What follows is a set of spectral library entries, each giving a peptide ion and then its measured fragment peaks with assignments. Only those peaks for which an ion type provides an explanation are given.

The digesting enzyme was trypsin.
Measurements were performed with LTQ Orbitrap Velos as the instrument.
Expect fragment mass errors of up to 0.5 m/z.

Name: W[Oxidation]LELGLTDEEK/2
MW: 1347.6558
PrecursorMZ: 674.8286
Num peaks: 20
288.20 23 a2
316.20 25 b2
445.26 19 b3
520.35 15 y4
558.33 18 b4
615.40 10 b5
621.31 31 y5
622.28 11 y5 M+1
666.00 96 precursor-H2O++
728.47 9 b6
734.39 20 y6
791.43 85 y7
792.42 29 y7 M+1
829.52 8 b7
904.42 59 y8
905.49 24 y8 M+1
1033.50 100 y9
1034.50 47 y9 M+1
1146.61 10 y10
1202.60 10 b10
Match confidence: probable, 90%